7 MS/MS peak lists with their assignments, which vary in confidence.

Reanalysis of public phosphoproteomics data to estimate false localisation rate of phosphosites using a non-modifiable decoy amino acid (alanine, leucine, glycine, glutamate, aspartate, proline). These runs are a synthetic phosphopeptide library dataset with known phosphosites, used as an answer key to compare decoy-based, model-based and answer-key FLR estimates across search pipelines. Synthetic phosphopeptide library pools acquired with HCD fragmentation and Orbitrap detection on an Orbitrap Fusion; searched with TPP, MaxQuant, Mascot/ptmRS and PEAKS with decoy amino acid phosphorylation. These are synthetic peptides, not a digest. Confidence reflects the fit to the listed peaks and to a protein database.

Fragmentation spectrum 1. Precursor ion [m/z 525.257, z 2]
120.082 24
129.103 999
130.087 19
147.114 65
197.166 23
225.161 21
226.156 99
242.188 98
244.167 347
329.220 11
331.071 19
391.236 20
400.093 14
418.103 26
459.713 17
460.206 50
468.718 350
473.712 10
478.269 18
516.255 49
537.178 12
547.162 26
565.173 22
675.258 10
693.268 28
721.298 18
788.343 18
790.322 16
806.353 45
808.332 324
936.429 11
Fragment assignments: 120.082 is immonium F; 129.103 is y1-H2O; 130.087 is y1-NH3; 147.114 is y1; 225.161 is b2-NH3; 226.156 is y2-H2O; 242.188 is b2; 244.167 is y2; 329.220 is b3; 331.071 is internal SY(ph); 391.236 is y3; 400.093 is internal SY(ph)S-H2O; 418.103 is internal SY(ph)S; 459.713 is y7-H2O 2+; 460.206 is y7-NH3 2+; 468.718 is y7 2+; 478.269 is y4; 516.255 is precursor-H2O 2+; 565.173 is internal SY(ph)SF; 721.298 is y5; 788.343 is b6-H2O; 790.322 is y6-H2O; 806.353 is b6; 808.332 is y6; 936.429 is y7
Sequence: IKSY(ph)SFPK (0.99)

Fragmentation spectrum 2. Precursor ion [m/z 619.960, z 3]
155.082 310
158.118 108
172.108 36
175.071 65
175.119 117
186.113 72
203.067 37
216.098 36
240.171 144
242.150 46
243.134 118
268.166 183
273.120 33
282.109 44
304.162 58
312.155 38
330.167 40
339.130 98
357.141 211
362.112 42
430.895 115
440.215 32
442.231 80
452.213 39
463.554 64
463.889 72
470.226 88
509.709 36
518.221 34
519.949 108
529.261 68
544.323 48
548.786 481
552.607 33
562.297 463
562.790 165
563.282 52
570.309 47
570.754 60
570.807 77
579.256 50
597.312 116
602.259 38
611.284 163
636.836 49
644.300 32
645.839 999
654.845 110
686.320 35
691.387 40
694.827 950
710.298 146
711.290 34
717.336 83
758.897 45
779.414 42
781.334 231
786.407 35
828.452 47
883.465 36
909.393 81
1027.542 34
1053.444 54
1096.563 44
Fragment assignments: none
Sequence: unknown

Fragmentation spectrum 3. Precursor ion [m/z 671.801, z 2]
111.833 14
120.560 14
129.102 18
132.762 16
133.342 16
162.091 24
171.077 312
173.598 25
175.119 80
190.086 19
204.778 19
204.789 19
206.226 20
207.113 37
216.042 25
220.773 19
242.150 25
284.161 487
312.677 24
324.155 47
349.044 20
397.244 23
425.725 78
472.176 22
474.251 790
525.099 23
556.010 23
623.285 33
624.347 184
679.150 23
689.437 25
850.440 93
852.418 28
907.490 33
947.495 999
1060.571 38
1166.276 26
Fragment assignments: none
Sequence: no reliable match

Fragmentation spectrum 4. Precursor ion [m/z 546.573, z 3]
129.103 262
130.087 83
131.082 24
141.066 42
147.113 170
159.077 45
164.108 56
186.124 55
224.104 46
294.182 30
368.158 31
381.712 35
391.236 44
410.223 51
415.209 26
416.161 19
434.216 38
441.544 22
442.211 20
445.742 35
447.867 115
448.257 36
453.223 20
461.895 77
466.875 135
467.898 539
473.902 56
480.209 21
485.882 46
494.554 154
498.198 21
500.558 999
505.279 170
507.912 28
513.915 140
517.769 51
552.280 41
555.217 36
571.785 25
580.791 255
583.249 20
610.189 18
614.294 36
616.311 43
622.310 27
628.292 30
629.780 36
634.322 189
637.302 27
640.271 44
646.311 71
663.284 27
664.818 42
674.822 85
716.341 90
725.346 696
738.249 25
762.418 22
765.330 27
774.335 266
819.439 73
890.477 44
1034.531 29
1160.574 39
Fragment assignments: none
Sequence: unidentified

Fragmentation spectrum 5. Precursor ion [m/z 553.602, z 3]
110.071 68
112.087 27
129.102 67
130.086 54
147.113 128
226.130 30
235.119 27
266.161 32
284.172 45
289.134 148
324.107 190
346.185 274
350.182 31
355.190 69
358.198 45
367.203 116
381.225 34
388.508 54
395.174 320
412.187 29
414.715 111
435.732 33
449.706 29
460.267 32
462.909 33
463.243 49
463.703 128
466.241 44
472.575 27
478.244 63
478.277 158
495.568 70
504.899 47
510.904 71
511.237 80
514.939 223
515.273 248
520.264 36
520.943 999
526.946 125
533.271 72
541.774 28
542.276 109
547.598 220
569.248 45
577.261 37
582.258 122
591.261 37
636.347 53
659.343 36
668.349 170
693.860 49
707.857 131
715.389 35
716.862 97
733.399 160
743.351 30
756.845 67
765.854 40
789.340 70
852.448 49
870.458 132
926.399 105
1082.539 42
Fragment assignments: 110.071 is immonium H; 112.087 is immonium R-NH3; 129.102 is y1-H2O; 130.086 is y1-NH3; 147.113 is y1; 226.130 is b2-H3PO4; 235.119 is internal HP; 266.161 is y2-H2O; 284.172 is y2; 289.134 is b4 2+; 324.107 is b2; 346.185 is b6-H3PO4 2+; 358.198 is y7-H2O 2+; 367.203 is y7 2+; 381.225 is y3; 395.174 is b6 2+; 414.715 is b7-H3PO4 2+; 435.732 is y8 2+; 460.267 is y4-H2O; 463.243 is b8-H3PO4 2+; 463.703 is b7 2+; 466.241 is internal PRPD; 478.277 is y4; 520.943 is precursor-H3PO4 3+; 541.774 is y10 2+; 542.276 is b10-H3PO4 2+; 547.598 is precursor-H2O 3+; 577.261 is b4; 582.258 is b10-H2O 2+; 591.261 is b10 2+; 636.347 is y6; 659.343 is y12-H2O 2+; 668.349 is y12 2+; 707.857 is b13-H3PO4 2+; 715.389 is y7-H2O; 733.399 is y7; 756.845 is b13 2+; 789.340 is b6; 852.448 is y8-H2O; 870.458 is y8; 926.399 is b7; 1082.539 is y10
Sequence: RS(ph)PRPDHPGTPPHK (0.99)

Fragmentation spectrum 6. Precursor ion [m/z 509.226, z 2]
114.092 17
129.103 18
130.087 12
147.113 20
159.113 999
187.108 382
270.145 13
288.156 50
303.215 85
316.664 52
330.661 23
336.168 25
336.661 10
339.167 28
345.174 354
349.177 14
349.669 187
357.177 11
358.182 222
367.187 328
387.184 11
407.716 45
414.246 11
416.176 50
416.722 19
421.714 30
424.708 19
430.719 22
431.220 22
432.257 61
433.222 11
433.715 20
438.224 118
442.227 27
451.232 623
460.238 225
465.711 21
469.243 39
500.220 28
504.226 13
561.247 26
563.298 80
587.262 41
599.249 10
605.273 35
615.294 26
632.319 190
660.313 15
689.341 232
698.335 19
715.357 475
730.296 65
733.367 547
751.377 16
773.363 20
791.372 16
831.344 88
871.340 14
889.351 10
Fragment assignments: 129.103 is y1-H2O; 130.087 is y1-NH3; 147.113 is y1; 159.113 is a2; 187.108 is b2; 270.145 is b3-H2O; 288.156 is b3; 303.215 is y2; 316.664 is y5-H3PO4 2+; 357.177 is b4-H3PO4; 367.187 is y6-H3PO4 2+; 387.184 is b7-H3PO4 2+; 414.246 is y3-H2O; 416.176 is y6 2+; 416.722 is y7-H3PO4 2+; 432.257 is y3; 460.238 is precursor-H3PO4 2+; 465.711 is y7 2+; 500.220 is precursor-H2O 2+; 563.298 is y4; 632.319 is y5-H3PO4; 730.296 is y5; 733.367 is y6-H3PO4; 773.363 is b7-H3PO4; 831.344 is y6; 871.340 is b7
Sequence: SVTS(ph)MERK (0.99)

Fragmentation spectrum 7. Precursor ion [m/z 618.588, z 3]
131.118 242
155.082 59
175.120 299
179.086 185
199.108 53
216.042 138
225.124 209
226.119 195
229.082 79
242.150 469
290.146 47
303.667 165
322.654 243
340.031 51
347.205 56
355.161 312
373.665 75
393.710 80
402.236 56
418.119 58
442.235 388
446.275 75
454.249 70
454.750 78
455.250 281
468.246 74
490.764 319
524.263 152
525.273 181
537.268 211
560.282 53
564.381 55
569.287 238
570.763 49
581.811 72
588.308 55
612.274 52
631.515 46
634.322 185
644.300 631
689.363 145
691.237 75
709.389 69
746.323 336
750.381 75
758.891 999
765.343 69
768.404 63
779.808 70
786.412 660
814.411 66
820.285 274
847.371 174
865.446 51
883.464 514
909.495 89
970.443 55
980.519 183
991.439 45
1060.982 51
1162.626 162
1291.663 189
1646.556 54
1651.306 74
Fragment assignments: none
Sequence: none found